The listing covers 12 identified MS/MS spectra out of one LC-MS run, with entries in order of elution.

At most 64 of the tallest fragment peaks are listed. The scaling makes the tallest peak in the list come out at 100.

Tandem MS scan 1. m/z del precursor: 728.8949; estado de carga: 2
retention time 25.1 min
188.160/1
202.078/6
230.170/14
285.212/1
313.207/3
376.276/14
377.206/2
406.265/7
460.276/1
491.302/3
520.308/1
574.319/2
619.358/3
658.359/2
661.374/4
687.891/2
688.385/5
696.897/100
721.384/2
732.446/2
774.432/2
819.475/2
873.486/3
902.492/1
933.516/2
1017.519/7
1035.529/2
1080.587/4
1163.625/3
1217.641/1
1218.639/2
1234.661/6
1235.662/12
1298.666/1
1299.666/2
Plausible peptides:
#1 (tmt)-M(ox)FNSLQDK(tmt) (0.90)
Calculated mass: 1455.7797 Da
Ion assignments: parent-CH4SO(2+) = 696.897; whole tag = 230.170; y1 = 376.276; b7-CH4SO = 1017.519; y7 = 1080.587; y3 = 619.358; y2 = 491.302; y5 = 819.475; y6 = 933.516; b5-CH4SO = 774.432; b3-CH4SO = 574.319; y4 = 732.446; b1 = 377.206; b2-CH4SO = 460.276; b6-CH4SO = 902.492

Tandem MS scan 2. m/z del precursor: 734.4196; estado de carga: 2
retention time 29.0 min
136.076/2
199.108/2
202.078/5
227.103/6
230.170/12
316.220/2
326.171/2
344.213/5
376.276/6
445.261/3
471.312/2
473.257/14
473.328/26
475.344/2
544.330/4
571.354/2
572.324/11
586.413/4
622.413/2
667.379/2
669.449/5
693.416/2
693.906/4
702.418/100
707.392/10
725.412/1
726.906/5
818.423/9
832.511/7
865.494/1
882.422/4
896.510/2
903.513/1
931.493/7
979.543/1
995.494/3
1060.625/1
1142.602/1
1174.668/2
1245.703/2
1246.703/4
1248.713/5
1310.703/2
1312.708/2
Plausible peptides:
#1 (tmt)-NEVYM(ox)LPK(tmt) (0.99)
Calculated mass: 1466.8209 Da
Ion assignments: parent-CH4SO(2+) = 702.418; y2 = 473.328; b2 = 473.257; whole tag = 230.170; b3 = 572.324; b5-CH4SO = 818.423; y5-CH4SO = 832.511; y1 = 376.276; b1 = 344.213; y4-CH4SO = 669.449; y3 = 586.413; b5 = 882.422; a3 = 544.330; a2 = 445.261; y5 = 896.510; imm Y = 136.076; a1 = 316.220; y7-CH4SO = 1060.625; parent-H2O(2+) = 725.412

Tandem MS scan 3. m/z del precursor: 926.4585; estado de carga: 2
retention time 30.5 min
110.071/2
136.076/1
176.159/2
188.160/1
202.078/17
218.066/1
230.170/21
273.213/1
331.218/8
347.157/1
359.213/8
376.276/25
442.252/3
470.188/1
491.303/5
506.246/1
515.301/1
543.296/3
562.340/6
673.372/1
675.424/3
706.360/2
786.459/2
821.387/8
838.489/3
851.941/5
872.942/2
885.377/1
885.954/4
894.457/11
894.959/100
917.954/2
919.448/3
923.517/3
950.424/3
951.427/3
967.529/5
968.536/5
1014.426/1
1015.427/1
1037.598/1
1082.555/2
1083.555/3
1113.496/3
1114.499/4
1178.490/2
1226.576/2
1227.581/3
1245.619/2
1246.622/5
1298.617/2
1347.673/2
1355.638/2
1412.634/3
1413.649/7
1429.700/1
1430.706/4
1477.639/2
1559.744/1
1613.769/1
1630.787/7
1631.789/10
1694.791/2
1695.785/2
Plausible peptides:
#1 (tmt)-EM(ox)TYDEYLADK(tmt) (0.99)
Calculated mass: 1850.9014 Da
Ion assignments: y1 = 376.276; whole tag = 230.170; parent-CH4SO(2+) = 894.457; b5-CH4SO = 821.387; b1 = 359.213; a1 = 331.218; y3 = 562.340; y2 = 491.303; y6 13C = 968.536; y6 = 967.529; b6-CH4SO 13C = 951.427; b10-CH4SO = 1412.634; y4 = 675.424; b6-CH4SO = 950.424; b3-CH4SO = 543.296; b7-CH4SO = 1113.496; y5 = 838.489; b2-CH4SO = 442.252; y7 13C = 1083.555; y8 = 1245.619; b4-CH4SO = 706.360; y7 = 1082.555; b8-CH4SO = 1226.576; b2 = 506.246; y10-CH4SO = 1429.700; b6 13C = 1015.427; imm Y = 136.076; b6 = 1014.426

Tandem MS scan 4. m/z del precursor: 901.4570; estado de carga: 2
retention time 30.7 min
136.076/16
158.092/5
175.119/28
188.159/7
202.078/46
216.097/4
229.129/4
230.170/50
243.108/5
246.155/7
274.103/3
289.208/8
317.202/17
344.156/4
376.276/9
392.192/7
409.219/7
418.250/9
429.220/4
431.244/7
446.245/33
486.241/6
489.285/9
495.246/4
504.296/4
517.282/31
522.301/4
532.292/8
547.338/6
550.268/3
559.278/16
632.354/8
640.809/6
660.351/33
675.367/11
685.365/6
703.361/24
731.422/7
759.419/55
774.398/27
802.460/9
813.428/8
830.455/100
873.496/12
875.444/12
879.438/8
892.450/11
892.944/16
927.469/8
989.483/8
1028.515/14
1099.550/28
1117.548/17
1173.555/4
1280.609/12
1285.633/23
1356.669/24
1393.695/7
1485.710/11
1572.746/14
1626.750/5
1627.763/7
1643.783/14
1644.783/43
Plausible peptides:
#1 (tmt)-SEAWATNQYIYAR (0.99)
Calculated mass: 1800.8998 Da
Ion assignments: whole tag = 230.170; b2 = 446.245; b3 = 517.282; y9 = 1099.550; y1 = 175.119; b5 = 774.398; y11 = 1356.669; b4 = 703.361; y10 = 1285.633; b8 = 1117.548; b1 = 317.202; parent-NH3(2+) = 892.944; imm Y = 136.076; y8 = 1028.515; b6 = 875.444; b9 = 1280.609; parent-H2O(2+) = 892.450; y12 = 1485.710; a4 = 675.367; a2 = 418.250; a3 = 489.285; y6 = 813.428; b7 = 989.483; a1 = 289.208; y7 = 927.469; y3 = 409.219; y2 = 246.155; y3-NH3 = 392.192; b10 = 1393.695; y5 = 685.365; int. NQ = 243.108; y1-NH3 = 158.092; y4-H2O = 504.296; y4 = 522.301; y2-NH3 = 229.129; int. TN = 216.097; int. TNQ = 344.156

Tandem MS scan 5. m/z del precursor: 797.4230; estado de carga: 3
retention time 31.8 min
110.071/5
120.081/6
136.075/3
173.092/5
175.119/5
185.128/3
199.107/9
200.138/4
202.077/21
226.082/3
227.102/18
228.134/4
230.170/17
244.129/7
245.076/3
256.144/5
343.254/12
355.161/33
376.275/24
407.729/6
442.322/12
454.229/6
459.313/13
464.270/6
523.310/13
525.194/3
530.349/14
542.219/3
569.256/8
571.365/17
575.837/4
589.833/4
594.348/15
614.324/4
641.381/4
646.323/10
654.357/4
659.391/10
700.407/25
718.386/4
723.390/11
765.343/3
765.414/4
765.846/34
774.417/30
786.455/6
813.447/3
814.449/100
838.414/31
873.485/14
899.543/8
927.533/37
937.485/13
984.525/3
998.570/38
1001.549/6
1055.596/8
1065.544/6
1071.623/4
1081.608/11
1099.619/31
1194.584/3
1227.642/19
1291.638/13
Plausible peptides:
#1 (tmt)-IVEENIATPEQVDEAM(ox)K(tmt) (0.99)
Calculated mass: 2389.2452 Da
Ion assignments: b5 = 814.449; b7 = 998.570; b6 = 927.533; int. PEQ = 355.161; b8 = 1099.619; y5 = 838.414; y5-CH4SO = 774.417; b4 = 700.407; y1 = 376.275; y9-CH4SO = 1227.642; int. PE = 227.102; whole tag = 230.170; b3 = 571.365; y3 = 594.348; y6-CH4SO = 873.485; y3-CH4SO = 530.349; y2 = 523.310; y2-CH4SO = 459.313; y9 = 1291.638; y6 = 937.485; b2 = 442.322; b1 = 343.254; b8-H2O = 1081.608; y4 = 723.390; y9(2+) = 646.323; y4-CH4SO = 659.391; int. TP = 199.107; int. PEQVD = 569.256; a6 = 899.543; y7-CH4SO = 1001.549; int. PEQV = 454.229; a5 = 786.455; y7 = 1065.544; int. AT = 173.092; a8 = 1071.623; y9-CH4SO(2+) = 614.324; int. NI = 228.134; int. NI-CO = 200.138; y8 = 1194.584; int. IA = 185.128; int. DE = 245.076

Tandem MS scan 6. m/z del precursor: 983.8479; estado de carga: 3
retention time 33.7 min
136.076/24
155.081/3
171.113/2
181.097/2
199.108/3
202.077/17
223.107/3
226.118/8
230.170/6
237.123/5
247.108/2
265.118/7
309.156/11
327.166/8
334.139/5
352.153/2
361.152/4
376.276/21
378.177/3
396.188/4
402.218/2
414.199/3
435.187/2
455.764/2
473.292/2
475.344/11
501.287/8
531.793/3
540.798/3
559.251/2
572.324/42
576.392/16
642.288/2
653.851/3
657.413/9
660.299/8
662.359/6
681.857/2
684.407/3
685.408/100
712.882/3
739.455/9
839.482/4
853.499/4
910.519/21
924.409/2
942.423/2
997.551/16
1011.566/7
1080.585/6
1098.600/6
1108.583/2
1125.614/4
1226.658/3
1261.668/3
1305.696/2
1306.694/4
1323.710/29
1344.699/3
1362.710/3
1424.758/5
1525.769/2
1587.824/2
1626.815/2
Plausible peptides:
#1 (tmt)-DGVAIPGATSYTYTPTQSGNYTVK(tmt) (0.99)
Calculated mass: 2948.5173 Da
Ion assignments: b5 = 685.408; b4 = 572.324; y10 = 1323.710; imm Y = 136.076; b8 = 910.519; y1 = 376.276; y3 = 576.392; y7 = 997.551; y2 = 475.344; int. PTQ-H2O = 309.156; a5 = 657.413; y4 = 739.455; int. PTQ = 327.166; b3 = 501.287; int. PGA = 226.118; int. YT = 265.118; b9 = 1011.566; b10-H2O = 1080.585; whole tag = 230.170; y10(2+) = 662.359; b10 = 1098.600; int. YT-CO = 237.123; y11 = 1424.758; int. TSY-H2O = 334.139; y8 = 1125.614; b7 = 839.482; y5 = 853.499; y10-NH3 = 1306.694; int. PTQS = 414.199; int. PG = 155.081; b12-H2O = 1344.699; b11 = 1261.668; y9 = 1226.658; b12 = 1362.710; int. TP = 199.108; y10-NH3(2+) = 653.851; y11(2+) = 712.882; int. VA = 171.113; y10-H2O = 1305.696; int. TP-H2O = 181.097; int. YT-H2O = 247.108; y8-NH3 = 1108.583; int. TSY = 352.153; b14 = 1626.815; a3 = 473.292; y12 = 1587.824; b13 = 1525.769; y6(2+) = 455.764; b2 = 402.218

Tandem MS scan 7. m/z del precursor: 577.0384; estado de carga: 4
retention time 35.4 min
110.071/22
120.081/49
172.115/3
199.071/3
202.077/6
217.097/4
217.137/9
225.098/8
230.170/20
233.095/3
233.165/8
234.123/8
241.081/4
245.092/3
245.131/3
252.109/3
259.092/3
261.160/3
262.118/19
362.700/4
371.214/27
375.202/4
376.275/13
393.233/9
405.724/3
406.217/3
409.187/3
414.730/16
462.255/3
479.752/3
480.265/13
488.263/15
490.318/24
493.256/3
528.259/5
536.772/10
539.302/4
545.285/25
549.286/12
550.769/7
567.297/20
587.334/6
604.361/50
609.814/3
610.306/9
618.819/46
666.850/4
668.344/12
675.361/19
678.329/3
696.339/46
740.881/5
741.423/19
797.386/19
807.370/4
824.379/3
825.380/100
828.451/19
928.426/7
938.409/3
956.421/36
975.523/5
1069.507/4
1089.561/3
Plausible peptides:
#1 (tmt)-YSSEEMLFNFSHNNK(tmt) (0.99)
Calculated mass: 2304.1251 Da
Ion assignments: b5 = 825.380; y3 = 604.361; imm F = 120.081; y8(2+) = 618.819; b4 = 696.339; b6 = 956.421; y4(2+) = 371.214; y7(2+) = 545.285; y2 = 490.318; imm H = 110.071; whole tag = 230.170; b3 = 567.297; a5 = 797.386; y5 = 828.451; y4 = 741.423; int. FN = 262.118; y9(2+) = 675.361; y5(2+) = 414.730; y6(2+) = 488.263; y1 = 376.275; b2 = 480.265; b3-H2O = 549.286; a4 = 668.344; y7-NH3(2+) = 536.772; y8-NH3(2+) = 610.306; b1 = 393.233; int. ML-CO = 217.137; int. LF-CO = 233.165; int. SH = 225.098; int. FN-CO = 234.123; a6 = 928.426; y3-NH3 = 587.334; y6 = 975.523; y10(2+) = 740.881; a3 = 539.302; y9-NH3(2+) = 666.850; b7 = 1069.507; int. LFN = 375.202; b5-H2O = 807.370; int. EE-H2O = 241.081; y4-NH3(2+) = 362.700; int. LF = 261.160; int. ML = 245.131; int. FNF = 409.187; b4-H2O = 678.329; int. HN = 252.109; y6-NH3(2+) = 479.752; y8-H2O(2+) = 609.814; y5-NH3(2+) = 406.217; b2-H2O = 462.255; b6-H2O = 938.409; y5-H2O(2+) = 405.724; int. EE = 259.092; y7 = 1089.561

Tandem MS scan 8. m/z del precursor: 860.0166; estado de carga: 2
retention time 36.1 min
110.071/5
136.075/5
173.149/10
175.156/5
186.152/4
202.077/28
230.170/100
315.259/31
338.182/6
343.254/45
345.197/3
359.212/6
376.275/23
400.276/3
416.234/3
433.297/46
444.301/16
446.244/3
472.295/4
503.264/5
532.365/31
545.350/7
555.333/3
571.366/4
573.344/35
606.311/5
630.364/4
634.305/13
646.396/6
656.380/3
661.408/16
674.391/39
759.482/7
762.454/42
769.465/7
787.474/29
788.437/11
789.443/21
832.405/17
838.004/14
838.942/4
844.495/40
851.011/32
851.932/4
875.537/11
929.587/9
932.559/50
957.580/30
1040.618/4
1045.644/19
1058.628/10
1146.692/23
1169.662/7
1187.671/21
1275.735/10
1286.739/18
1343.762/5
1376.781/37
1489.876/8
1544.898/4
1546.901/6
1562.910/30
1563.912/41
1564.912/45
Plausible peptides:
#1 (tmt)-ITETLGITEVGK(tmt) (0.99)
Calculated mass: 1718.0231 Da
Ion assignments: whole tag = 230.170; y7 = 932.559; y2 = 433.297; b1 = 343.254; y5 = 762.454; b6 = 844.495; b4 = 674.391; y11 = 1376.781; b3 = 573.344; parent-H2O(2+) = 851.011; a1 = 315.259; y3 = 532.365; b7 = 957.580; b5 = 787.474; y9 = 1146.692; y1 = 376.275; b9 = 1187.671; y8 = 1045.644; b10 = 1286.739; y4 = 661.408; b2 = 444.301; y6 = 875.537; b8 = 1058.628; y10 = 1275.735; a7 = 929.587; b5-H2O = 769.465; a3 = 545.350; b9-H2O = 1169.662; a5 = 759.482; a4 = 646.396; b11 = 1343.762; b8-H2O = 1040.618; b4-H2O = 656.380; b3-H2O = 555.333

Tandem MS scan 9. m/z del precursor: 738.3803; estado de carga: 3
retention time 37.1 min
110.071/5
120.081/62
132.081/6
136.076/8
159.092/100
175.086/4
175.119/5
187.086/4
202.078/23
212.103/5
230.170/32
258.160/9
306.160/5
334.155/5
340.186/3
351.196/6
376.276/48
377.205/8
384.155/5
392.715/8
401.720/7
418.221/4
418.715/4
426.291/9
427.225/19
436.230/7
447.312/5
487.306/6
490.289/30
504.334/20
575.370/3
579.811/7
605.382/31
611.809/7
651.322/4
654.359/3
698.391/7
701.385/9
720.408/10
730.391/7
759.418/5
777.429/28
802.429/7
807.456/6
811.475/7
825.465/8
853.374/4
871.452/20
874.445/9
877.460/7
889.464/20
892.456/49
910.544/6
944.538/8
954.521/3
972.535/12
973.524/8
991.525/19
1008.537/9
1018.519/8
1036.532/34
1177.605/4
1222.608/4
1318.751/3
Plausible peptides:
#1 (tmt)-M(ox)LPNTSFWVDGDTQK(tmt) (0.99)
Calculated mass: 2212.1240 Da
Ion assignments: imm W = 159.092; imm F = 120.081; y6 = 892.456; y1 = 376.276; b7 = 1036.532; whole tag = 230.170; y3 = 605.382; b2 = 490.289; y5 = 777.429; y2 = 504.334; b6 = 889.464; b6-H2O = 871.452; y7 = 991.525; b7-CH4SO = 972.535; y4 = 720.408; y6-H2O = 874.445; b2-CH4SO = 426.291; a7 = 1008.537; b4 = 701.385; b7-H2O = 1018.519; b1 = 377.205; b6-CH4SO = 825.465; b5 = 802.429; y2-NH3 = 487.306; int. PN = 212.103; int. FW = 334.155; y5-H2O = 759.418; int. FW-CO = 306.160; y8 = 1177.605; b8 = 1222.608

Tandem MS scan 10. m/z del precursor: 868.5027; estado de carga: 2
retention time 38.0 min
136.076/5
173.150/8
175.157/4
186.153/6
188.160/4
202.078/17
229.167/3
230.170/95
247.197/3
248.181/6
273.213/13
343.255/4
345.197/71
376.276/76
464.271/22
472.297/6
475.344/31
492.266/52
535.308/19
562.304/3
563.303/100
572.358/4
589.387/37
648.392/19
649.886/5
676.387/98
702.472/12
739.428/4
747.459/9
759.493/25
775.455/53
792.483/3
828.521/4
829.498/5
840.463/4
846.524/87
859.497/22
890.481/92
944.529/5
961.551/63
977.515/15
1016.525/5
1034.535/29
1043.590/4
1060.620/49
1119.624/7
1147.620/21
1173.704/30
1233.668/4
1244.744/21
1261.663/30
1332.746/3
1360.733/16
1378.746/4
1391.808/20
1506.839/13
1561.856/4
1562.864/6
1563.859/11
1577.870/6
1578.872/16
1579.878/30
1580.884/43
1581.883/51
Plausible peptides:
#1 (tmt)-DFALVDSGLNVK(tmt) (0.99)
Calculated mass: 1734.9922 Da
Ion assignments: b3 = 563.303; b4 = 676.387; whole tag = 230.170; b6 = 890.481; y6 = 846.524; y1 = 376.276; b1 = 345.197; y7 = 961.551; b5 = 775.455; b2 = 492.266; y8 = 1060.620; y3 = 589.387; y2 = 475.344; y9 = 1173.704; b10 = 1261.663; b8 = 1034.535; y5 = 759.493; a2 = 464.271; parent-H2O(2+) = 859.497; b9 = 1147.620; y10 = 1244.744; y11 = 1391.808; a4 = 648.392; a3 = 535.308; b11 = 1360.733; b7 = 977.515; y4 = 702.472; a5 = 747.459; a9 = 1119.624; b8-H2O = 1016.525; y7-NH3 = 944.529; y6-NH3 = 829.498; a10 = 1233.668; y3-NH3 = 572.358; y8-NH3 = 1043.590; y6-H2O = 828.521

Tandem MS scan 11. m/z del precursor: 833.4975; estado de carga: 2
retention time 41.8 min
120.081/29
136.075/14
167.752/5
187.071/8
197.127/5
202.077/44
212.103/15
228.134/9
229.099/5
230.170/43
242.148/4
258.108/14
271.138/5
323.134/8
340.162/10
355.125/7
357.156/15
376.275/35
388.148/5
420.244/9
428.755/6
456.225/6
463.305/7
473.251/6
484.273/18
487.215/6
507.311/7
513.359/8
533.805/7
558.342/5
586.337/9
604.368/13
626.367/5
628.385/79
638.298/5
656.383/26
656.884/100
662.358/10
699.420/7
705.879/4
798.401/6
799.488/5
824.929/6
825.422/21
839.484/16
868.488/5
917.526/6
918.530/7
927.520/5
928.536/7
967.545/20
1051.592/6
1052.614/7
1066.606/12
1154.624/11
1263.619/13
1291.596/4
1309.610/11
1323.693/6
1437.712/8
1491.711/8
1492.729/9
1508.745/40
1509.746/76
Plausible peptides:
#1 (tmt)-ENLIVELYSK(tmt) (0.90)
Calculated mass: 1664.9755 Da
Ion assignments: whole tag = 230.170; y1 = 376.275; y6 = 967.545; imm Y = 136.075; b3 = 586.337; b4 = 699.420; y2 = 463.305; b2-NH3 = 456.225; b2 = 473.251; y3 = 626.367; b6 = 927.520; y5 = 868.488; a3 = 558.342

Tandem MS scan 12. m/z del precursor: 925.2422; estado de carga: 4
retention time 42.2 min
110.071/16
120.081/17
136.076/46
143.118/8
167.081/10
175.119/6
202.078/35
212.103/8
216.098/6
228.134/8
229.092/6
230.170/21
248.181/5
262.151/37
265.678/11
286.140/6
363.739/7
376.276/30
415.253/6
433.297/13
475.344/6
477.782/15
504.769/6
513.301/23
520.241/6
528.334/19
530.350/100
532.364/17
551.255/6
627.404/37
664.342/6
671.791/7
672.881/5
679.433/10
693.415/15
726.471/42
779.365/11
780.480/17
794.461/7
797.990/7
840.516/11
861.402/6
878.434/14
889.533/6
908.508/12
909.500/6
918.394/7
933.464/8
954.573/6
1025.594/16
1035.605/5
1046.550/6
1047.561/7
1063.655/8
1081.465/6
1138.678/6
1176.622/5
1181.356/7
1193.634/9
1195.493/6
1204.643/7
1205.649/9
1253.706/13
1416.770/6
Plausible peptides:
#1 (tmt)-NAIVVNNALDYQTNIDGIYAIGDINTYPGK(tmt) (0.99)
Calculated mass: 3696.9405 Da
Ion assignments: y3 = 530.350; imm Y = 136.076; b5 = 726.471; b4 = 627.404; y1 = 376.276; whole tag = 230.170; b3 = 528.334; b8 = 1025.594; y4 = 693.415; b10 = 1253.706; y2 = 433.297; y6 = 908.508; y3(2+) = 265.678; b6 = 840.516; y9 = 1193.634; int. NI = 228.134; y5 = 794.461; int. TN = 216.098; int. IDG = 286.140; b11 = 1416.770; int. NN = 229.092; b9 = 1138.678; b2 = 415.253; int. LDYQ = 520.241

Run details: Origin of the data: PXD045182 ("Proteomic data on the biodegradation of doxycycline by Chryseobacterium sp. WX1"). The biological material was derived from Chryseobacterium sp. P567. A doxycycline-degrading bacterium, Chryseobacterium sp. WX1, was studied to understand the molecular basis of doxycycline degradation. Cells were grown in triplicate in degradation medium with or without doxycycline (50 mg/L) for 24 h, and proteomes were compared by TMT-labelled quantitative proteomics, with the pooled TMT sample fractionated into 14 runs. Sample details: strain: WX1; material: cells; time: 24 h; medium: doxycycline degradation medium. Digestion was done with trypsin. Spectra from Orbitrap Exploris 480, fragmentation method HCD.